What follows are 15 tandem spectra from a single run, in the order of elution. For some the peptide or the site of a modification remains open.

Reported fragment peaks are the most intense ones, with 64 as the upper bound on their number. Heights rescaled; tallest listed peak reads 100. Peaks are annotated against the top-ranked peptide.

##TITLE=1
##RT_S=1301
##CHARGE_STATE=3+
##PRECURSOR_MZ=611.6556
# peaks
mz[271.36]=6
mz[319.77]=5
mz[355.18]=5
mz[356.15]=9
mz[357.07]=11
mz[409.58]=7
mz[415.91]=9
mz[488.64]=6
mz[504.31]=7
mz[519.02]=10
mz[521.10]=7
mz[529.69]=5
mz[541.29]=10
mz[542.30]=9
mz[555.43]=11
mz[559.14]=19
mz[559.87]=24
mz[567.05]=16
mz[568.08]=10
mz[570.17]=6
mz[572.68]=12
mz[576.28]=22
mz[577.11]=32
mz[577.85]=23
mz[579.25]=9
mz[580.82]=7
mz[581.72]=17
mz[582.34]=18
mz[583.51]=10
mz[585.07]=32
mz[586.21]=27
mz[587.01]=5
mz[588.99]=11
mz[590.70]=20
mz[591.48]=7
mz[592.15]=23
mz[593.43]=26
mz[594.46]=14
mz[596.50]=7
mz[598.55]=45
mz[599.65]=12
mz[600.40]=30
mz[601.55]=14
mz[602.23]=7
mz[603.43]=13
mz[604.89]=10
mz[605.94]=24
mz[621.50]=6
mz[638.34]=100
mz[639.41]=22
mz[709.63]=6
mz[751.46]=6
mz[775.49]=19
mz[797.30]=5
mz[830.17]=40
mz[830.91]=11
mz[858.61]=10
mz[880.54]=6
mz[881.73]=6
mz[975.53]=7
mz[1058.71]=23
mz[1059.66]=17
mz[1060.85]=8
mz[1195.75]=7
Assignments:
m/z 541.29: y4
m/z 271.36: y4(2+)
m/z 638.34: y5 +P
m/z 319.77: y5(2+)
m/z 775.49: y6 +H
m/z 975.53: y8 +SL
m/z 488.64: y8(2+)
m/z 858.61: b7
m/z 1058.71: b9 +SL
m/z 1195.75: b10 +H
m/z 598.55: b10(2+)
m/z 830.17: b14(2+)
m/z 621.50: y5-NH3
m/z 521.10: b9-H2O(2+)
m/z 605.94: precursor-H2O(3+)
m/z 639.41: y5 13C
m/z 1059.66: b9 13C
Match: FRENVIVSLHPHNDR (confidence 90%)

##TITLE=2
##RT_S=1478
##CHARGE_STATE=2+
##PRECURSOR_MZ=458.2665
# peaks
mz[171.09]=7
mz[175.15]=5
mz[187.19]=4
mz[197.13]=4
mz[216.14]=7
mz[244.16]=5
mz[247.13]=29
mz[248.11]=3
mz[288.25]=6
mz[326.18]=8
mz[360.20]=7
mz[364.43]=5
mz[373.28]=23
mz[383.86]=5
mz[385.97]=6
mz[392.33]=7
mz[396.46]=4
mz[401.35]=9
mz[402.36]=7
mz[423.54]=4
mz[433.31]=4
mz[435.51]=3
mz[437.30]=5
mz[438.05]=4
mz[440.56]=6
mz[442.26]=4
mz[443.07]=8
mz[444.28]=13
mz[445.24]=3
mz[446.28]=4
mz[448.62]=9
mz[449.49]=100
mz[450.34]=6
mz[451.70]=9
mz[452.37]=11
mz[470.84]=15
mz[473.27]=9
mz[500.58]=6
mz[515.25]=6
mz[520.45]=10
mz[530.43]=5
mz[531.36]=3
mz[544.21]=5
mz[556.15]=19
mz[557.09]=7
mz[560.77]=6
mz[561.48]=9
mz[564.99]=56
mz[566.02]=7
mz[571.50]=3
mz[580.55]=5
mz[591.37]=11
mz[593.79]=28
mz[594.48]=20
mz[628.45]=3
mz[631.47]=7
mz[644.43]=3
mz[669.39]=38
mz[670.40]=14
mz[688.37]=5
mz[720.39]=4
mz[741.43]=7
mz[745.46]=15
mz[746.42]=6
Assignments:
m/z 175.15: y1 +R
m/z 288.25: y2 +L
m/z 401.35: y3 +L
m/z 530.43: y4 +E
m/z 631.47: y5 +T
m/z 745.46: y6 +N
m/z 373.28: y6(2+)
m/z 171.09: b2 +GL
m/z 515.25: b5 +NTE
m/z 628.45: b6 +L
m/z 741.43: b7 +L
m/z 449.49: precursor-H2O(2+)
m/z 746.42: y6 13C
Match: GLNTELLR (confidence 99%)

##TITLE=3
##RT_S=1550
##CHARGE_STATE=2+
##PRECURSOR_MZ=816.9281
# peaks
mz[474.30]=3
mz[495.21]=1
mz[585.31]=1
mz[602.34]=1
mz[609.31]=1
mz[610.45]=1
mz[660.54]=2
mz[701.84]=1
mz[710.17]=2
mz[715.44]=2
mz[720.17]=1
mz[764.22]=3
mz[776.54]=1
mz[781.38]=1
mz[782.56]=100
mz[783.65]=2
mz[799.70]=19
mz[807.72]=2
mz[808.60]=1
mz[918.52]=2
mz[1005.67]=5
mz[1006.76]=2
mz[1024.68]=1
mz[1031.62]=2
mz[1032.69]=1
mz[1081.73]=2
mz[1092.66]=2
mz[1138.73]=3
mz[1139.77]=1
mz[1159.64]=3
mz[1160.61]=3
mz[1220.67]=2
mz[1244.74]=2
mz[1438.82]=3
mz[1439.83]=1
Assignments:
m/z 474.30: y4
m/z 602.34: y5 +Q
m/z 715.44: y6 +I
m/z 1138.73: y11
m/z 1438.82: y14 +GGW
m/z 609.31: b7
m/z 918.52: b10 +PLV
m/z 1031.62: b11 +I
m/z 1159.64: b12 +Q
m/z 1032.69: b11 13C
m/z 1139.77: y11 13C
m/z 1160.61: b12 13C
m/z 1439.83: y14 13C
Match: GHGGWGGPLVIQPTEK (confidence 90%)

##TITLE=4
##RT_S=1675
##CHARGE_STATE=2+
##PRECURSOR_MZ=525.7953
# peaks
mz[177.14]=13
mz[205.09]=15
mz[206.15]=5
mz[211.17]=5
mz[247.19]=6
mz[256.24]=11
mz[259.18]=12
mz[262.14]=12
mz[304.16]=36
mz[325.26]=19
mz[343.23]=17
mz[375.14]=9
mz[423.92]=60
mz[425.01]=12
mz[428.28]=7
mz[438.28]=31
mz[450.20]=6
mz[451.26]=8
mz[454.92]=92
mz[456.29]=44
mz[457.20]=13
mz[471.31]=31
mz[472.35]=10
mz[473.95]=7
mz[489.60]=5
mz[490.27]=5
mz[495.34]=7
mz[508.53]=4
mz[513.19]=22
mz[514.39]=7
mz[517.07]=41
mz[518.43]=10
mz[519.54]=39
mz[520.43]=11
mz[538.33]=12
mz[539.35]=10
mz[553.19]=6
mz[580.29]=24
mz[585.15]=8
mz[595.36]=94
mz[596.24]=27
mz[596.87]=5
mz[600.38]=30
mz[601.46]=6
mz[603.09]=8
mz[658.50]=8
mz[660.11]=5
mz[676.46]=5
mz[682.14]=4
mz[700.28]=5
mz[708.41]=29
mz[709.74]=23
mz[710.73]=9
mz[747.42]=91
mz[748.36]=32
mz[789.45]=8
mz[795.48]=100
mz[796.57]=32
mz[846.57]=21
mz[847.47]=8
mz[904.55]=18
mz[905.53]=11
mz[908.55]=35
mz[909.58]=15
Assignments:
m/z 262.14: y2 +DK
m/z 375.14: y3 +L
m/z 538.33: y4 +Y
m/z 595.36: y5 +G
m/z 708.41: y6 +L
m/z 795.48: y7 +S
m/z 908.55: y8 +I
m/z 454.92: y8(2+)
m/z 490.27: y9(2+) +A
m/z 256.24: b3 +AAI
m/z 343.23: b4 +S
m/z 456.29: b5 +L
m/z 513.19: b6 +G
m/z 676.46: b7 +Y
m/z 789.45: b8 +L
m/z 904.55: b9 +D
m/z 325.26: b4-H2O
m/z 438.28: b5-H2O
m/z 495.34: b6-H2O
m/z 428.28: a5
m/z 517.07: precursor-H2O(2+)
m/z 457.20: b5 13C
m/z 596.24: y5 13C
m/z 796.57: y7 13C
m/z 905.53: b9 13C
m/z 909.58: y8 13C
Match: AAISLGYLDK (confidence 99%)

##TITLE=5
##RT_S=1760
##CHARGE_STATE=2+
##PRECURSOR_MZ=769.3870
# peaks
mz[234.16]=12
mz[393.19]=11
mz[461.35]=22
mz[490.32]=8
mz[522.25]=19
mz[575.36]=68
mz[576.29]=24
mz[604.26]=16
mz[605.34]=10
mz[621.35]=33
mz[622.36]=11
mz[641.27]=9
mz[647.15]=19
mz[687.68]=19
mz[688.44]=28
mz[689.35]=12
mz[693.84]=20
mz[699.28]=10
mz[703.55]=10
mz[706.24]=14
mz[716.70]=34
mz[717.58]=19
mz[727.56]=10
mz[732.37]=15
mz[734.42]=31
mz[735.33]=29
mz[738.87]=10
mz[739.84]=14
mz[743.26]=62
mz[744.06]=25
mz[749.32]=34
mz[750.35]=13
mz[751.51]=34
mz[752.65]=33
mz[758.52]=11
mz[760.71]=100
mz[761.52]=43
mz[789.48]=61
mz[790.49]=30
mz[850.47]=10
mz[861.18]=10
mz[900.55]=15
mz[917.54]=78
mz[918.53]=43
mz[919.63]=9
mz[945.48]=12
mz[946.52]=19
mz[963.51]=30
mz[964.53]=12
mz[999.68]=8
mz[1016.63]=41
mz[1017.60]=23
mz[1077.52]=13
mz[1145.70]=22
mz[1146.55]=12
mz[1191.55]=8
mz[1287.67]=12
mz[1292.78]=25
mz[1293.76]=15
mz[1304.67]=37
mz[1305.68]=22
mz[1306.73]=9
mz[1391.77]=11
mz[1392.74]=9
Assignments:
m/z 234.16: y2 +SK
m/z 461.35: y4 +NI
m/z 575.36: y5 +N
m/z 688.44: y6 +L
m/z 789.48: y7 +T
m/z 917.54: y8 +Q
m/z 1016.63: y9 +V
m/z 1145.70: y10 +E
m/z 1292.78: y11 +F
m/z 647.15: y11(2+)
m/z 393.19: b3 +MNF
m/z 522.25: b4 +E
m/z 621.35: b5 +V
m/z 749.32: b6 +Q
m/z 850.47: b7 +T
m/z 963.51: b8 +L
m/z 1077.52: b9 +N
m/z 1191.55: b10 +N
m/z 1304.67: b11 +I
m/z 1391.77: b12 +S
m/z 900.55: y8-NH3
m/z 999.68: y9-NH3
m/z 604.26: b5-NH3
m/z 732.37: b6-NH3
m/z 945.48: b8-H2O
m/z 946.52: b8-NH3
m/z 1287.67: b11-NH3
m/z 760.71: precursor-H2O(2+)
m/z 576.29: y5 13C
m/z 622.36: b5 13C
m/z 689.35: y6 13C
m/z 750.35: b6 13C
m/z 790.49: y7 13C
m/z 918.53: y8 13C
m/z 964.53: b8 13C
m/z 1017.60: y9 13C
m/z 1146.55: y10 13C
m/z 1293.76: y11 13C
m/z 1305.68: b11 13C
m/z 1392.74: b12 13C
Match: MNFEVQTLNNISK (confidence 99%)

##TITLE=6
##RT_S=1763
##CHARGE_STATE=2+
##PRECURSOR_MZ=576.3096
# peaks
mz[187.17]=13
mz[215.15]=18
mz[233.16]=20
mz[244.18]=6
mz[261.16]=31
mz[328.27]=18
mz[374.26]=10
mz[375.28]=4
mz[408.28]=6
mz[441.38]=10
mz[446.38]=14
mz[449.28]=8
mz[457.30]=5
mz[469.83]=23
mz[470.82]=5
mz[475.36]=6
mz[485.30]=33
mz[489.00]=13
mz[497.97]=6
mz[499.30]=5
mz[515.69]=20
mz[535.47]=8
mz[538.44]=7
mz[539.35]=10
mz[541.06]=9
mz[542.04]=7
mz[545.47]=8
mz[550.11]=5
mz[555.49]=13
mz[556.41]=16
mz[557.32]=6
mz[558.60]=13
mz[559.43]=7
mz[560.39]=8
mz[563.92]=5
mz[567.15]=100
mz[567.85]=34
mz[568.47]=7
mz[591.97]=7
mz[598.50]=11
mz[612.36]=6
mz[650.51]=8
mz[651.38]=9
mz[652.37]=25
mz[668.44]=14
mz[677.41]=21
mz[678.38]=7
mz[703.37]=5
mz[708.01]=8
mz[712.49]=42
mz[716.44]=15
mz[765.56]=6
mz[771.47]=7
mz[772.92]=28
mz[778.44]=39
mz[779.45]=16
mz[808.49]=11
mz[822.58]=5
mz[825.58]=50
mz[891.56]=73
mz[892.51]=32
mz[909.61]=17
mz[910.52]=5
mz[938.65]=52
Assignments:
m/z 449.28: y4
m/z 677.41: y6 +VE
m/z 778.44: y7 +T
m/z 891.56: y8 +L
m/z 446.38: y8(2+)
m/z 261.16: b2 +LF
m/z 374.26: b3 +L
m/z 475.36: b4 +T
m/z 703.37: b6 +VE
m/z 187.17: y2-NH3
m/z 560.39: y5-H2O
m/z 457.30: b4-H2O
m/z 556.41: b5-H2O
m/z 233.16: a2
m/z 567.15: precursor-H2O(2+)
m/z 557.32: b5-H2O 13C
m/z 678.38: y6 13C
m/z 779.45: y7 13C
m/z 892.51: y8 13C
Match: LFLTVENMGK (confidence 90%)

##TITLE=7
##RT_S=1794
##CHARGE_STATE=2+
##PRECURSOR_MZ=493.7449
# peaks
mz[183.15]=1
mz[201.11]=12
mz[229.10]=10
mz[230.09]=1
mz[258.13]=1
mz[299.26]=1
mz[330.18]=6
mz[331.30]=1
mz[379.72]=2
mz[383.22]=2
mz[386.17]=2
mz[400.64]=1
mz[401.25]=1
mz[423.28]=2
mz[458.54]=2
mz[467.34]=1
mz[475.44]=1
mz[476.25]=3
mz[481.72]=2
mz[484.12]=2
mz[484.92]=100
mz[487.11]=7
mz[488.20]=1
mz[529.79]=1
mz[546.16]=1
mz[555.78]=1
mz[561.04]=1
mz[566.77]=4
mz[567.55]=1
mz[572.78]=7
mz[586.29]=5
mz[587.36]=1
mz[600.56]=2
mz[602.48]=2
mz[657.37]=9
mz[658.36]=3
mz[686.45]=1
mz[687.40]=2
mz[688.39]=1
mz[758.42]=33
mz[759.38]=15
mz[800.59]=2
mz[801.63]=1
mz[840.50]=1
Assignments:
m/z 586.29: y4
m/z 657.37: y5 +A
m/z 758.42: y6 +T
m/z 229.10: b2 +DL
m/z 330.18: b3 +T
m/z 383.22: b4-H2O
m/z 201.11: a2
m/z 484.92: precursor-H2O(2+)
m/z 587.36: y4 13C
m/z 658.36: y5 13C
m/z 759.38: y6 13C
Match: DLTAYFEK (confidence 99%)

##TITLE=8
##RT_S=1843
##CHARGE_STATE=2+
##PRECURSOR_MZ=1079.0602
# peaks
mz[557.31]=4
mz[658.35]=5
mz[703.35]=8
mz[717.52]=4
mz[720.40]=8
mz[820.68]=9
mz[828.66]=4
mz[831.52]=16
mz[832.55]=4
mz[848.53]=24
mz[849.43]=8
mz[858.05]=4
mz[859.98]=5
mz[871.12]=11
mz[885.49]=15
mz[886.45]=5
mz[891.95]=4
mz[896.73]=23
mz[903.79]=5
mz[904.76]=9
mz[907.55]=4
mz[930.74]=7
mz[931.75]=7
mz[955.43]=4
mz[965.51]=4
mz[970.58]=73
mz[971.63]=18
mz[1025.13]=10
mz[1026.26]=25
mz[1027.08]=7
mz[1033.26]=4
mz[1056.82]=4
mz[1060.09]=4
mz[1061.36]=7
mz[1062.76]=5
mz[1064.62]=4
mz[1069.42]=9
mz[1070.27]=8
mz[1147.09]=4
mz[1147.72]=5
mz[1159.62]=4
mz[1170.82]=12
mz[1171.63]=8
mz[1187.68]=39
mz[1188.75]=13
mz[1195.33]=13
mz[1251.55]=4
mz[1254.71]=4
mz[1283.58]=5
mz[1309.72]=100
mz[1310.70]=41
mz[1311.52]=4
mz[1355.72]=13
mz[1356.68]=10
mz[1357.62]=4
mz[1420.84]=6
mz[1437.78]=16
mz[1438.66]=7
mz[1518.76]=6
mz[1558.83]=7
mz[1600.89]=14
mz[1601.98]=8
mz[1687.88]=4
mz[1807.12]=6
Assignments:
m/z 970.58: y9
m/z 1309.72: y12 +PEI
m/z 1437.78: y13 +Q
m/z 1600.89: y14 +Y
m/z 557.31: b5
m/z 720.40: b6 +Y
m/z 848.53: b7 +Q
m/z 1187.68: b10 +PEI
m/z 1420.84: y13-NH3
m/z 703.35: b6-NH3
m/z 831.52: b7-NH3
m/z 1159.62: a10
m/z 832.55: b7-NH3 13C
m/z 849.43: b7 13C
m/z 971.63: y9 13C
m/z 1188.75: b10 13C
m/z 1310.70: y12 13C
m/z 1438.66: y13 13C
m/z 1601.98: y14 13C
Match: MNVVLYQPEIPQNTGNIAR (confidence 60%)

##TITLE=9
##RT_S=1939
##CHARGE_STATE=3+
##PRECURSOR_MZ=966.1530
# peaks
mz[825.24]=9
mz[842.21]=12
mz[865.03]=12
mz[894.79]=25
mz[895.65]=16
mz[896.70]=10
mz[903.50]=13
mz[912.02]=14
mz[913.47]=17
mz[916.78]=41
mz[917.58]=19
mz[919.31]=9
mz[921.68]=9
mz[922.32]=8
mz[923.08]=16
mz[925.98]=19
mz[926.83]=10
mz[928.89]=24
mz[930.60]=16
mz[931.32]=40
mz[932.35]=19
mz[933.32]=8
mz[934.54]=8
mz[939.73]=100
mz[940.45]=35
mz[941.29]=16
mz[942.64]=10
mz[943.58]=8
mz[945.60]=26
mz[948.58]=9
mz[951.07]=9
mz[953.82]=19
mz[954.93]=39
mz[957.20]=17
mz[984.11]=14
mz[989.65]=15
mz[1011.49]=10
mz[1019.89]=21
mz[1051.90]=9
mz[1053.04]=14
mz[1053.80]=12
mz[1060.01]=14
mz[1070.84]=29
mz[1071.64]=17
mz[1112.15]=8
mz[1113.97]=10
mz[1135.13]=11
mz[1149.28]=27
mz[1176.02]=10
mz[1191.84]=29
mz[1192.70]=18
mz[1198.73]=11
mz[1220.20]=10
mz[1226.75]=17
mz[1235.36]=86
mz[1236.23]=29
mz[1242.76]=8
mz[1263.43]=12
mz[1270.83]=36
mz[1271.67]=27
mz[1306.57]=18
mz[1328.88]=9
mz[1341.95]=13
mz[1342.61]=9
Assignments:
m/z 1191.84: y21(2+)
m/z 1235.36: y22(2+) +S
m/z 1270.83: y23(2+) +A
m/z 1341.95: y25(2+) +AA
Match: ITAAASNQYNLTGLEAGHSYVFQLEAK (confidence 90%)

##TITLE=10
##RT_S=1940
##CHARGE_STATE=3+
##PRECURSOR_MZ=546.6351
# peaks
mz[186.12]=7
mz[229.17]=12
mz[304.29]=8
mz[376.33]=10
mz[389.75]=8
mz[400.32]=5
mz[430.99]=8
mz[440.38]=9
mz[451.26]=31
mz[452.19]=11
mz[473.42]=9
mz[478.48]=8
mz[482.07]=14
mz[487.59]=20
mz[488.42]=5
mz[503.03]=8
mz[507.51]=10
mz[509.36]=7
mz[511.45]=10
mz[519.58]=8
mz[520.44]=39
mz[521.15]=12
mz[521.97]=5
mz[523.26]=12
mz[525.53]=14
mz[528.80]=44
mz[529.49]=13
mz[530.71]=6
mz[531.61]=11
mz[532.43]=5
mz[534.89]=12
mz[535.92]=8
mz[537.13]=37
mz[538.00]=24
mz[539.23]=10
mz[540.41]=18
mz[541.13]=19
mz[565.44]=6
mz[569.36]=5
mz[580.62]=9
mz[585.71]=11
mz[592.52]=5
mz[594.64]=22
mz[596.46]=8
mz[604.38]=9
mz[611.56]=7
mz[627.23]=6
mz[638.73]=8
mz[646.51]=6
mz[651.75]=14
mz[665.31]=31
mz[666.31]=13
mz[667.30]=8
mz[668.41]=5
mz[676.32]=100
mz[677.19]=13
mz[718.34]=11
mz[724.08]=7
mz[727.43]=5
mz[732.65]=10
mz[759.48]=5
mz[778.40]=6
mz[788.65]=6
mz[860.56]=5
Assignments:
m/z 304.29: y2 +ER
m/z 451.26: y3 +F
m/z 665.31: y5 +DV
m/z 778.40: y6 +L
m/z 389.75: y6(2+)
m/z 440.38: y7(2+) +T
m/z 565.44: y9(2+) +SY
m/z 186.12: b2 +GK
m/z 509.36: b5 +PIL
m/z 596.46: b6 +S
m/z 759.48: b7 +Y
m/z 860.56: b8 +T
m/z 430.99: b8(2+)
m/z 487.59: b9(2+) +L
m/z 594.64: b11(2+) +DV
m/z 732.65: b13(2+) +FE
m/z 478.48: b9-H2O(2+)
m/z 452.19: y3 13C
m/z 666.31: y5 13C
Match: GKPILSYTLDVFER (confidence 99%)

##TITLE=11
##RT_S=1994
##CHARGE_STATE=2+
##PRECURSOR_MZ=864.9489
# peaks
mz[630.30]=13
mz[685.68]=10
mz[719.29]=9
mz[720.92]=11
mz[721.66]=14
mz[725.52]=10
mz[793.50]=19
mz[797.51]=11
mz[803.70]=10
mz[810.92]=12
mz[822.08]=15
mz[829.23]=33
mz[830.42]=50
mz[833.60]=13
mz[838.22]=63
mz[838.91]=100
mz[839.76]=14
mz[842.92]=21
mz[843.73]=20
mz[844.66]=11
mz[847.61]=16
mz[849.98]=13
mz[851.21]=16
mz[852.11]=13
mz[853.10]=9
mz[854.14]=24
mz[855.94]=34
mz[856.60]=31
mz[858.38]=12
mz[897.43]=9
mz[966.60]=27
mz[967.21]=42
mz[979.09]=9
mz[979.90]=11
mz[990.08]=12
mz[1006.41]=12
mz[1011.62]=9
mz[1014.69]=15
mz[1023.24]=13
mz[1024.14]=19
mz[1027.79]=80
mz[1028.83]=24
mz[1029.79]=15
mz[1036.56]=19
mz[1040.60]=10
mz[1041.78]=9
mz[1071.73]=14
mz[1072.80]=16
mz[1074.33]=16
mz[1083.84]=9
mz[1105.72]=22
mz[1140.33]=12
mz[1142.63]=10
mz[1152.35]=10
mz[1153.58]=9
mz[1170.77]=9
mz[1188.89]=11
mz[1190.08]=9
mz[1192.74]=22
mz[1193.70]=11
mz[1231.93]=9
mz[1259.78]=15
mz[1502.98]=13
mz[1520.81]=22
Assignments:
m/z 829.23: y7
m/z 1105.72: y9 +FE
m/z 1192.74: y10 +S
m/z 1520.81: y13 +TNL
m/z 1142.63: b10
m/z 855.94: precursor-H2O(2+)
m/z 1193.70: y10 13C
Match: HATNLSFEEIEALVR (confidence 90%)

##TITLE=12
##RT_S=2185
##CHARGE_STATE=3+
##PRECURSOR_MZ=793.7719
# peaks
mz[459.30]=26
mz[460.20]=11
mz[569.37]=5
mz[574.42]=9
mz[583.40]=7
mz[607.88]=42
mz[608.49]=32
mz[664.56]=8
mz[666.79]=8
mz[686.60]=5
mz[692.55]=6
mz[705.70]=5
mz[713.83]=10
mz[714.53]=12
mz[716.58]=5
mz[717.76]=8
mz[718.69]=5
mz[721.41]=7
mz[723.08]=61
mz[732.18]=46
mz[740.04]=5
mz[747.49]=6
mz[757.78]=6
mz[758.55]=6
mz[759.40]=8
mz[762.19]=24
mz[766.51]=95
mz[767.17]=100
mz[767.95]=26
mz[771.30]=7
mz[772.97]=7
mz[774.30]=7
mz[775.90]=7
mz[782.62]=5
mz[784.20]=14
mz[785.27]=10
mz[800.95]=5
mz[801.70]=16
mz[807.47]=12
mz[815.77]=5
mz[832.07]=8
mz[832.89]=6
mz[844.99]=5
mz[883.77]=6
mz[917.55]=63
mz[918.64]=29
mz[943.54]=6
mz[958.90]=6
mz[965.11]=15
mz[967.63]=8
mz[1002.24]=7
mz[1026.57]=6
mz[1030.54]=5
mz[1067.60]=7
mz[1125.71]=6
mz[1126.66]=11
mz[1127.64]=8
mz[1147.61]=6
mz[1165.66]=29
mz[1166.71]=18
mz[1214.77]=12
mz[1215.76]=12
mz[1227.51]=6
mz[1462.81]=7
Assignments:
m/z 692.55: y6
m/z 917.55: y8 +PQ
m/z 459.30: y8(2+)
m/z 1030.54: y9 +L
m/z 1214.77: y11 +PS
m/z 607.88: y11(2+)
m/z 664.56: y12(2+) +L
m/z 1165.66: b11
m/z 583.40: b11(2+)
m/z 1462.81: b14 +PSL
m/z 732.18: b14(2+)
m/z 967.63: b18(2+)
m/z 1067.60: b20(2+) +SL
m/z 1147.61: b11-H2O
m/z 574.42: b11-H2O(2+)
m/z 723.08: b14-H2O(2+)
m/z 666.79: b13-H2O(2+) or b13-NH3(2+)
m/z 918.64: y8 13C
m/z 1166.71: b11 13C
Match: SLQGETVHISLPSLPQFVSLAR (confidence 90%)

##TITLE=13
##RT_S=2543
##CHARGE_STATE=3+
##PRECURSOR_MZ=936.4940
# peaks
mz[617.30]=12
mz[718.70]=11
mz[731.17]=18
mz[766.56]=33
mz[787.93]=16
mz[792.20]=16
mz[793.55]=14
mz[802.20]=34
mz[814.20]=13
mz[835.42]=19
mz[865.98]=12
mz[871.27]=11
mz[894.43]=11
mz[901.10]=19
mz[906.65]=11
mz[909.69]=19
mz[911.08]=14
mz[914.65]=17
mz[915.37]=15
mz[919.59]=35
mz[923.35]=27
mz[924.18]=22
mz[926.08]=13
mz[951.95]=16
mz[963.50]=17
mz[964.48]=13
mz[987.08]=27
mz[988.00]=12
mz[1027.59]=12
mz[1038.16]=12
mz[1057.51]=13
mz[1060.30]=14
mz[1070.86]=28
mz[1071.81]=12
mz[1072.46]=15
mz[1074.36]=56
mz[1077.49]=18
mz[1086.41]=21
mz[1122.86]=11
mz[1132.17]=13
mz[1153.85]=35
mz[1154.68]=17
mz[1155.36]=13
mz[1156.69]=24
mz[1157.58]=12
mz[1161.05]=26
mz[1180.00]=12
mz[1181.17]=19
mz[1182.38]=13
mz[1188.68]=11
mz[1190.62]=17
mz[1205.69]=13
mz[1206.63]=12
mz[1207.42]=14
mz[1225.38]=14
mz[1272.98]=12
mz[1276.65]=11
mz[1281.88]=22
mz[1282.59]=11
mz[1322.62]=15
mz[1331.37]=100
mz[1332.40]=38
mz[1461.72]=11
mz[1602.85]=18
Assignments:
m/z 617.30: y5
m/z 835.42: y7 +SM
m/z 963.50: y9 +GA
m/z 1077.49: y10 +N
m/z 1205.69: y11 +Q
m/z 1276.65: y12 +A
m/z 1155.36: y22(2+)
m/z 731.17: b15(2+)
m/z 766.56: b16(2+) +A
m/z 1602.85: b17 +A
m/z 802.20: b17(2+)
m/z 865.98: b18(2+) +Q
m/z 951.95: b20(2+) +NG
m/z 987.08: b21(2+) +A
m/z 1161.05: b24(2+) +SME
m/z 1225.38: b25(2+) +E
m/z 1281.88: b26(2+) +L
m/z 1331.37: b27(2+) +V
m/z 964.48: y9 13C
m/z 1206.63: y11 13C
Match: AVTGGLGLIVHEIAEAAQNGASMEELVK (confidence 90%)

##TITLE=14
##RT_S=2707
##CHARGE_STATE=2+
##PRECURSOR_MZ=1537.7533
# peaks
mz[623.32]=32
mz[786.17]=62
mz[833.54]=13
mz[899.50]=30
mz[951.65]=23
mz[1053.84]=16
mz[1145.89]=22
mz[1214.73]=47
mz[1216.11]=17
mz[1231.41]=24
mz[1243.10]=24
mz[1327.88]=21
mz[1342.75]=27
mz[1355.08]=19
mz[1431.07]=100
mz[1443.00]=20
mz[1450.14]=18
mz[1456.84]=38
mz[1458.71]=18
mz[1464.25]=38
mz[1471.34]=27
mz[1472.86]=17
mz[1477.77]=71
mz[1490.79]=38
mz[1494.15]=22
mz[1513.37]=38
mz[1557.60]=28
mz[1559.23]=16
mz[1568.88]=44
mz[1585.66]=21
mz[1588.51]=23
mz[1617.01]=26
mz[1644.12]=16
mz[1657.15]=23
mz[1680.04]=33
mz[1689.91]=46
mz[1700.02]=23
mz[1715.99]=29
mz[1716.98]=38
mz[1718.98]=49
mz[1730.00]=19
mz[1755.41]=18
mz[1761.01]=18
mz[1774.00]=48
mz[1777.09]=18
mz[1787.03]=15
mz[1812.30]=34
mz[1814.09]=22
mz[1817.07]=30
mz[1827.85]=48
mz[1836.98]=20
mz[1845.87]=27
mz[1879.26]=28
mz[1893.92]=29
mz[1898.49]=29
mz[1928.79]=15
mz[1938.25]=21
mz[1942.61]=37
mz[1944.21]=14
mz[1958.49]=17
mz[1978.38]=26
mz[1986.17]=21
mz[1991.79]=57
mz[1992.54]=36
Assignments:
m/z 623.32: y5
m/z 786.17: y6 +Y
m/z 899.50: y7 +I
m/z 1214.73: y10 +TTL
m/z 1327.88: y11 +L
m/z 1456.84: y12 +E
m/z 1585.66: y13 +E
m/z 1814.09: y15 +DL
m/z 833.54: b8
Match: VMDELGSTVSLEDLEELTTLIYYPSEK (confidence 90%)

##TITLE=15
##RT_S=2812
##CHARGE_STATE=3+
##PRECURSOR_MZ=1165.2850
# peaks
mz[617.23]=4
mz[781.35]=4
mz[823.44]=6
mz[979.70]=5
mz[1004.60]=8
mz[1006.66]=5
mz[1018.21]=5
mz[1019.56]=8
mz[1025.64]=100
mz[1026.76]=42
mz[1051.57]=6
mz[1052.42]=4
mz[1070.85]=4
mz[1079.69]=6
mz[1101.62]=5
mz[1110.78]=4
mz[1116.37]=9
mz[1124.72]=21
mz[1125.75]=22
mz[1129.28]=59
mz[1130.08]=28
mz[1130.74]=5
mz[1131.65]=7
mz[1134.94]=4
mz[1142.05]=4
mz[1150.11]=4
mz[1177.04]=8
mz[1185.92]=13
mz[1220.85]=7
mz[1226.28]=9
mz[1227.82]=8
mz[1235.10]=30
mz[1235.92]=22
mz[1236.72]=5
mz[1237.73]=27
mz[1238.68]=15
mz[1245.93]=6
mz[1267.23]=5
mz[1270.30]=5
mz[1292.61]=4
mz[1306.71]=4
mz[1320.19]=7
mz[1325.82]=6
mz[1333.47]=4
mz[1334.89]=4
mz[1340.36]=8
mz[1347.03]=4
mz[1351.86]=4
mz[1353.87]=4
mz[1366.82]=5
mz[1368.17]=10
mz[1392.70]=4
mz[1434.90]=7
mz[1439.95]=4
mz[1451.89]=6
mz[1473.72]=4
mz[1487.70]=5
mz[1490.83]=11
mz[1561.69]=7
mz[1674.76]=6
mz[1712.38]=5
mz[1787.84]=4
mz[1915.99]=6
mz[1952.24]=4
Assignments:
m/z 1025.64: y9
m/z 1124.72: y10 +V
m/z 1237.73: y11 +L
m/z 823.44: b8
m/z 1019.56: b10 +PV
m/z 1490.83: b15
m/z 1561.69: b16 +A
m/z 1674.76: b17 +I
m/z 1787.84: b18 +L
m/z 1915.99: b19 +Q
m/z 1129.28: b22(2+) +NNI
m/z 1185.92: b23(2+) +L
m/z 1235.10: b24(2+) +V
m/z 1340.36: b26(2+) +PI
m/z 1220.85: y11-NH3
m/z 1006.66: b20-H2O(2+)
m/z 1226.28: b24-H2O(2+)
m/z 1026.76: y9 13C
m/z 1238.68: y11 13C
Match: EGTYAADDPVGSLDVAILQNNILVPILGIEDIR (confidence 90%)

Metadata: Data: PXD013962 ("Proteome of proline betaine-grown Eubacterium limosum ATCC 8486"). Sample species: Eubacterium limosum. Experimental condition: strain: ATCC 8486; material: cells; medium: defined medium with 50 mM proline betaine; treatment: growth substrate proline betaine. Digestion enzyme: trypsin. Acquisition was done on Orbitrap Fusion. Expect fragment mass errors of up to 0.5 m/z.